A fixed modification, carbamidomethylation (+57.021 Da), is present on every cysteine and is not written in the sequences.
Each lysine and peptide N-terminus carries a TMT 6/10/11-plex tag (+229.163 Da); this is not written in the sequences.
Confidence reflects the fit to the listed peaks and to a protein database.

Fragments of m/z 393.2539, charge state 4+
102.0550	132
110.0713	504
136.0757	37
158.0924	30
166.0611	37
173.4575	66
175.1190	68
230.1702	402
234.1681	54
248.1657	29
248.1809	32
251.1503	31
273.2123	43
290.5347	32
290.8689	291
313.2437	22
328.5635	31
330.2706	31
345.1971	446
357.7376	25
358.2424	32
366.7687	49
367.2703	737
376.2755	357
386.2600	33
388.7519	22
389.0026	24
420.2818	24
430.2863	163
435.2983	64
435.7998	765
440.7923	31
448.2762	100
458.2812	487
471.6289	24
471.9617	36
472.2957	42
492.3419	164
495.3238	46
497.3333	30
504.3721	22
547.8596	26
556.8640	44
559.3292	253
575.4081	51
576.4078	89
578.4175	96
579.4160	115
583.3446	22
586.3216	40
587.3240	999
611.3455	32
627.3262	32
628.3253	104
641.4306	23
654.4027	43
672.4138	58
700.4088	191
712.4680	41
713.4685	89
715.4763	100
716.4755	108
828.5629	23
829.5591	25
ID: DLEIHKK
Probability: 99%
Modified residues: only the fixed ones; Formula: C63[13C]12H127N14[15N]3O18; Theoretical neutral mass: 1568.9859 Da; Bond coverage: 6 of 6; Protein: Calcineurin subunit B type 2 (PPP3R2, Q96LZ3); Location: 159-165; Taxon: Homo sapiens; Residues the ladder does not order: none
Peak annotations: 102.0550 (imm(E)) | 110.0713 (imm(H)) | 230.1702 (cleaved tag) | 251.1503 (int. IH) | 290.8689 (y3+++) | 328.5635 (y4+++) | 345.1971 (b1) | 367.2703 (y2++) | 376.2755 (y1) | 388.7519 (parent-H2O++++) | 389.0026 (parent-H2O++++ isotope) | 430.2863 (a2) | 435.7998 (y3++) | 458.2812 (b2) | 492.3419 (y4++) | 495.3238 (int. HK) | 547.8596 (y5-H2O++) | 556.8640 (y5++) | 559.3292 (a3) | 587.3240 (b3) | 672.4138 (a4) | 700.4088 (b4)

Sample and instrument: Sample species: Homo sapiens. Sample conditions: material: sperm from semen; clinical group: normal. Protein cleavage by trypsin. Which instrument and fragmentation? Orbitrap Fusion and HCD.